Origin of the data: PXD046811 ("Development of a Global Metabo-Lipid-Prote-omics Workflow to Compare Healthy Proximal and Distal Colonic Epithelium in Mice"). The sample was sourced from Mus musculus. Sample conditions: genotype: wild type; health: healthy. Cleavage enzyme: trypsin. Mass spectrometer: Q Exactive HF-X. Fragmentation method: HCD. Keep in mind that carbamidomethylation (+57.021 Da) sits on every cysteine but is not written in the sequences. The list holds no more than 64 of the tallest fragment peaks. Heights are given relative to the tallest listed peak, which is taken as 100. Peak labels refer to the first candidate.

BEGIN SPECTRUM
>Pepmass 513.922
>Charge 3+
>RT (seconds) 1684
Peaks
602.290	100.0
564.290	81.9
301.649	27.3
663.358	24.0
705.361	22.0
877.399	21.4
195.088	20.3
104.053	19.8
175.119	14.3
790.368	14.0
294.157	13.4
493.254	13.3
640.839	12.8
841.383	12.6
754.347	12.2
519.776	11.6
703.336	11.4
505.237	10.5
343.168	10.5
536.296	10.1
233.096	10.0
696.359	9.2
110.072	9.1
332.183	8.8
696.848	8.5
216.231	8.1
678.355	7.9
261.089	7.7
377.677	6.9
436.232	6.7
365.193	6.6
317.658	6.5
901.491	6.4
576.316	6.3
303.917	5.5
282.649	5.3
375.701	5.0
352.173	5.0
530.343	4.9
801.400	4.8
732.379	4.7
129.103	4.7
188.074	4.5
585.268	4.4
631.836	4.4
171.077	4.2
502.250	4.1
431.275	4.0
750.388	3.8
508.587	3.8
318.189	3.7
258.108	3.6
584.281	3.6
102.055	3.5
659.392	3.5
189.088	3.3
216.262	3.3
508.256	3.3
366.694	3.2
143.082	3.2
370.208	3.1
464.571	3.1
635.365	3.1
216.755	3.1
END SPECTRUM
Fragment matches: 102.055 (imm(E)) | 110.072 (imm(H)) | 143.082 (AA internal) | 171.077 (ST-H2O internal) | 175.119 (y1) | 189.088 (ST internal) | 195.088 (b2) | 282.649 (b7 2+) | 294.157 (b3) | 301.649 (y5 2+) | 332.183 (b8 2+) | 343.168 (y6-H2O 2+) | 352.173 (y6 2+) | 365.193 (b4) | 366.694 (b9-H2O 2+) | 375.701 (b9 2+) | 436.232 (b5) | 493.254 (b6) | 505.237 (y4) | 536.296 (a7) | 564.290 (b7) | 584.281 (y5-H2O) | 585.268 (y5-NH3) | 602.290 (y5) | 635.365 (a8) | 663.358 (b8) | 703.336 (y6) | 732.379 (b9-H2O) | 750.388 (b9) | 790.368 (y7) | 877.399 (y8)
Candidate peptides:
  GHVAAGAVSSTPSNER: 99%
PTMs: none
Bond coverage: 12 of 15
From protein: Synemin (Synm, Q70IV5)
Position in protein: 478-493
Observed mass: 1538.744 Da